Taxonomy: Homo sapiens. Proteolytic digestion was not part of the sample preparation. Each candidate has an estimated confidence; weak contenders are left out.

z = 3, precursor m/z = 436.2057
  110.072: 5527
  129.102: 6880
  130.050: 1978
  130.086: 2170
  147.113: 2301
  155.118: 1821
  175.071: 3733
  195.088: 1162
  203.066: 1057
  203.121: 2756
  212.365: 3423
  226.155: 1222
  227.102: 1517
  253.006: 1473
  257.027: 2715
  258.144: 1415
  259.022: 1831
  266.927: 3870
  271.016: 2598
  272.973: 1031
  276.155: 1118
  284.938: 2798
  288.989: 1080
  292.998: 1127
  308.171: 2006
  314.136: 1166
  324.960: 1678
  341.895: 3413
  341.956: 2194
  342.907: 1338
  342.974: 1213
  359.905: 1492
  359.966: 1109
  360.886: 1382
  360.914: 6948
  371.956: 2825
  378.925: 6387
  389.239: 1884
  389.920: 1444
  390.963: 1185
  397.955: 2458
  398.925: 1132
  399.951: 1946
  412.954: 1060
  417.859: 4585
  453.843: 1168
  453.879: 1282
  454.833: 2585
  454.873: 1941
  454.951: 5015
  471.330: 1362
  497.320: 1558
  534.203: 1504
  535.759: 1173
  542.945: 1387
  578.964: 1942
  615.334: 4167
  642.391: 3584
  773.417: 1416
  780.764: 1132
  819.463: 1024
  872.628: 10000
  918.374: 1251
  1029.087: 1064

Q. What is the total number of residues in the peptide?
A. A total of 12 residues.

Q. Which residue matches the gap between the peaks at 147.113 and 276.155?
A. The spacing comes out at 129.042. That corresponds to glutamate (E), residue mass 129.043.

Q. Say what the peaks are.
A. 147.113 = y1; 276.155 = y2; 389.239 = y3; 615.334 = y5; 308.171 = y5^2; 203.066 = b2; 534.203 = b5; 918.374 = b9; 129.102 = y1-H2O; 130.086 = y1-NH3; 258.144 = y2-H2O; 175.071 = a2; 110.072 = imm. H

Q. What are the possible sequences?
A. DSGHHASPEIEK
Confidence: 99%

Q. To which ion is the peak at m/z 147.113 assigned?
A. For m/z 147.113, the assignment is y1: the last residue (K), charge 1+.

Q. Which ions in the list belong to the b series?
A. b2, b5 and b9.